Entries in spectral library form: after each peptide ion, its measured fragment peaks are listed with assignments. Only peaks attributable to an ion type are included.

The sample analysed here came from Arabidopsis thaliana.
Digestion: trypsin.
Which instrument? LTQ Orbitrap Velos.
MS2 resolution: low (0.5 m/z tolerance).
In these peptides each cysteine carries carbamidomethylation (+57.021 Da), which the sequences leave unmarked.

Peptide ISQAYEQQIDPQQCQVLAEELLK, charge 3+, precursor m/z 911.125
- 329.07 ; intensité 3 "b3"
- 485.25 ; intensité 2 "y4-NH3"
- 502.40 ; intensité 3 "y4"
- 702.43 ; intensité 19 "y6"
- 778.61 ; intensité 85 "y13++"
- 815.42 ; intensité 16 "y7"
- 836.06 ; intensité 100 "y14++"
- 892.55 ; intensité 19 "y15++"
- 948.46 ; intensité 8 "b8"
- 956.77 ; intensité 15 "y16++"
- 959.27 ; intensité 17 "b16++"
- 1015.40 ; intensité 11 "b17++"
- 1020.45 ; intensité 11 "y17++"
- 1044.54 ; intensité 11 "b9-NH3"
- 1061.51 ; intensité 55 "b9"
- 1062.51 ; intensité 21 "b9 isotope"
- 1085.50 ; intensité 20 "y18++"
- 1166.90 ; intensité 9 "y19++"
- 1176.46 ; intensité 33 "b10"
- 1177.61 ; intensité 17 "b10 isotope"
- 1202.72 ; intensité 15 "y10"
- 1236.99 ; intensité 11 "b21++"
- 1293.38 ; intensité 18 "b22++"
- 1401.80 ; intensité 7 "b12"
- 1402.77 ; intensité 3 "b12 isotope"
- 1555.80 ; intensité 2 "y13"
Confidence: high

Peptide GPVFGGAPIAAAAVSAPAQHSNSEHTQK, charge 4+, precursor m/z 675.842
- 275.20 ; intensité 2 "y2"
- 373.21 ; intensité 3 "a4"
- 383.35 ; intensité 3 "b4-H2O"
- 434.39 ; intensité 8 "b10++"
- 469.84 ; intensité 26 "b11++"
- 505.41 ; intensité 46 "b12++"
- 534.70 ; intensité 9 "y9++"
- 540.94 ; intensité 25 "b13++ or y15+++"
- 590.35 ; intensité 27 "b14++"
- 633.93 ; intensité 21 "b15++ or y11++"
- 712.37 ; intensité 10 "y6-NH3"
- 718.02 ; intensité 52 "b17++"
- 761.56 ; intensité 100 "y14++"
- 767.81 ; intensité 19 "y24+++"
- 810.85 ; intensité 51 "y15++"
- 816.63 ; intensité 24 "y25+++"
- 846.57 ; intensité 43 "y16++"
- 867.47 ; intensité 14 "b10"
- 868.45 ; intensité 8 "b10 isotope"
- 882.18 ; intensité 9 "y17++"
- 930.50 ; intensité 9 "y8"
- 938.61 ; intensité 14 "b11"
- 939.70 ; intensité 5 "b11 isotope"
- 953.43 ; intensité 4 "y19++"
- 1058.24 ; intensité 6 "y21++"
- 1067.59 ; intensité 4 "y9"
- 1080.73 ; intensité 14 "b13"
- 1081.80 ; intensité 6 "b13 isotope"
Confidence: high